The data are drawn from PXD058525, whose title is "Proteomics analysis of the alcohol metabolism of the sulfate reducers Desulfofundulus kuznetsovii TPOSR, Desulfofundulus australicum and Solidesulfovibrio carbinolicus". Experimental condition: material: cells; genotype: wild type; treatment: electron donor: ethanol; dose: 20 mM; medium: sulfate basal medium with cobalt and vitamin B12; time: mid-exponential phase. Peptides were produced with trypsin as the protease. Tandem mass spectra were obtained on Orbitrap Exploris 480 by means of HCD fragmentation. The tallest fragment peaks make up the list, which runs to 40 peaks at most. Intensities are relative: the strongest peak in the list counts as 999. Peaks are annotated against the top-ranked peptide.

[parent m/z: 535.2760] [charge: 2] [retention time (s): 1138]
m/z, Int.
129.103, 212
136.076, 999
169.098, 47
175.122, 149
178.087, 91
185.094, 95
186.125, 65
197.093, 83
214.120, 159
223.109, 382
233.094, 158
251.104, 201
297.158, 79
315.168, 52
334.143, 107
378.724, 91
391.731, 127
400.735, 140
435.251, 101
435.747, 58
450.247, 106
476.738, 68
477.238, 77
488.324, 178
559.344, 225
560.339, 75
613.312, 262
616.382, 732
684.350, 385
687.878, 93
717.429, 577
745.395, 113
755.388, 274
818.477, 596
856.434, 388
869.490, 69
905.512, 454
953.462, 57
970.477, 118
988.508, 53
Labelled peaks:
175.122,y1+ +R
450.247,y3+ +FQ
613.312,y4+ +Y
684.350,y5+ +A
755.388,y6+ +A
856.434,y7+ +T
970.477,y8+ +N
214.120,b2+ +VN
315.168,b3+ +T
476.738,y8-H2O++
197.093,b2-NH3+
297.158,b3-H2O+
186.125,a2+
136.076,Y immonium
477.238,y8-H2O++ isotope
Proposed peptide: VNTAAYFQR, high
Elemental formula: C48H72N14O14
Explained intensity: 39%
Backbone bonds with an ion: 7 of 8
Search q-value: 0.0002
Protein: Uncharacterized protein (C3Y92_06175, A0A4P6HIG4)
Position in protein: 158-166
Residues whose order the peaks leave open: F7-Q8
Likely interfering peptide: YSTTGASLLR (2+), giving b2+ 251.104, y4+ 488.324, y6+ 616.382, y7+ 717.429, y8+ 818.477, y9+ 905.512